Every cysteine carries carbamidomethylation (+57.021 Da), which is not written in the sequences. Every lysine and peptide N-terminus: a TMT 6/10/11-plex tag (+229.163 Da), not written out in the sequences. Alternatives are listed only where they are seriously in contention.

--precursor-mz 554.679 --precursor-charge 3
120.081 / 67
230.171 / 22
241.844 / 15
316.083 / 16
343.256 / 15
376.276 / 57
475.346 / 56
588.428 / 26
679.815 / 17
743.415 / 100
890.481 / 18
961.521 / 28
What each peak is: b5 at 743.42, Imm-F at 120.08, y1 at 376.28, y2 at 475.35, b7 at 961.52, y3 at 588.43, intact tag at 230.17, b6 at 890.48, b1 at 343.26
Hits:
1) IGVDEFALLVK	high
Modified residues: only the fixed ones
Chemical formula: C73[13C]8H134N14[15N]2O20
Explained intensity: 89%
Precursor neutral mass: 1661.015 Da
Stretches of unproven order: G2-E5

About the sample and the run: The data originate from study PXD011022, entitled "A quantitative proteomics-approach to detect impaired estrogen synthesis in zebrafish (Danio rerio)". Sample organism: Danio rerio. Sample conditions: material: testis; time: 21 days exposure. Protease: trypsin. Instrument used: Q Exactive.